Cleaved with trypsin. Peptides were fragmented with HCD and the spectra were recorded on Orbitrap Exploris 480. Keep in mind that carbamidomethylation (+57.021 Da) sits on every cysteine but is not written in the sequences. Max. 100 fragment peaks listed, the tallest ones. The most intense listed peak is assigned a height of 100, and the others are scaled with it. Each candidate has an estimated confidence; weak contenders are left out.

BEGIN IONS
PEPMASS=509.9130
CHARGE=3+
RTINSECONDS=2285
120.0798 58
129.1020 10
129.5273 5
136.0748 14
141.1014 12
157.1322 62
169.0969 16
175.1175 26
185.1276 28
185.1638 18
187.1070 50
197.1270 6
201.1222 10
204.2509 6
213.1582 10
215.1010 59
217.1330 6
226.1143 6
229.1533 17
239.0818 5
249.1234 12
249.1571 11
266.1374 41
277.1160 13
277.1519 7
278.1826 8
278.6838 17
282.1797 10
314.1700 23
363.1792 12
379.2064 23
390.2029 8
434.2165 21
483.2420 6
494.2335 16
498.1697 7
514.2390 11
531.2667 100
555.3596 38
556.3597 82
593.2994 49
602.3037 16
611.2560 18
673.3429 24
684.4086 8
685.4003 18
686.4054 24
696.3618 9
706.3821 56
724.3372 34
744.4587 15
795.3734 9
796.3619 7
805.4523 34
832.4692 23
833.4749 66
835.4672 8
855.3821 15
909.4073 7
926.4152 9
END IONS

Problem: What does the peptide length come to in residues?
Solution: A total of 14 residues.

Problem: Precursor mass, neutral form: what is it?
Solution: Evaluating 3 × (m/z − 1.00728) gives 1526.717 Da.

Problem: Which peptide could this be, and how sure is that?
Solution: NMHDLLMAAPAGMR
How sure: 0.99

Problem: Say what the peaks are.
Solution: 175.12 [y1]; 266.14 [y5++]; 363.18 [y3]; 434.22 [y4]; 498.17 [b4]; 514.24 [y5-NH3]; 531.27 [y5]; 602.30 [y6]; 611.26 [b5]; 673.34 [y7]; 724.34 [b6]; 855.38 [b7]; 926.42 [b8]

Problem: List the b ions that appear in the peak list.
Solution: b4, b5, b6, b7 and b8.

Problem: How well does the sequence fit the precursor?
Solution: The m/z calculates to 509.9125, so the error is +1.0 ppm.

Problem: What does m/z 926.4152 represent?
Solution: m/z 926.4152 is labelled b8, which refers to the first 8 residues (NMHDLLMA), charge 1+.